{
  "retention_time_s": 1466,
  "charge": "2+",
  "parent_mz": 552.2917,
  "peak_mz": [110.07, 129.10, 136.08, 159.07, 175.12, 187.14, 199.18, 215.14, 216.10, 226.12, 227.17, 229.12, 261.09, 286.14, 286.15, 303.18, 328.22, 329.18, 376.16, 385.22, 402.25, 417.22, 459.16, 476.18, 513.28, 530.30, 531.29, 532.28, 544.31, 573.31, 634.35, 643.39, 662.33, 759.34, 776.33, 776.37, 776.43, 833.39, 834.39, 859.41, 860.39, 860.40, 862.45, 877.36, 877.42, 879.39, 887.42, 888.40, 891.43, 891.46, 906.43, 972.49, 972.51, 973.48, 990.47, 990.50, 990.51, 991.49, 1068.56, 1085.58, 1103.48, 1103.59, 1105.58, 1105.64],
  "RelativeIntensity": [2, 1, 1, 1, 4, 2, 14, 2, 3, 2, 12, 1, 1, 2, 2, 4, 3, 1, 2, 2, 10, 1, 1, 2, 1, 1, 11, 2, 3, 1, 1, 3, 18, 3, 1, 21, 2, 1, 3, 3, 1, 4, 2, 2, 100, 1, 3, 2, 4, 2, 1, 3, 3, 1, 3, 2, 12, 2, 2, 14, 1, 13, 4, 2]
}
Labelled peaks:
175.12,y_1
303.18,y_2
402.25,y_3
531.29,y_4
662.33,y_5
776.37,y_6
877.42,y_7
990.50,y_8
227.17,b_2
328.22,b_3
573.31,b_5
286.15,y_2-NH3
385.22,y_3-NH3
513.28,y_4-H2O
759.34,y_6-NH3
859.41,y_7-H2O
860.39,y_7-NH3
972.49,y_8-H2O
973.48,y_8-NH3
199.18,a_2
1103.59,parent
216.10,internal-TN
229.12,internal-EV
261.09,internal-ME
329.18,internal-LTN
476.18,internal-TNME
Candidate peptides:
#1 ILTNMEVQR - highly likely
Mass error: -10.5 ppm
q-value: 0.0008
From protein: Uncharacterized protein (MS3_00000424, A0A922LTW7)
Position in protein: 325-333
Order not shown by the fragments: none

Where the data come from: The sample was obtained from Schistosoma haematobium. Sample conditions: strain: Egyptian strain. Digested with trypsin. Instrument = TripleTOF 5600.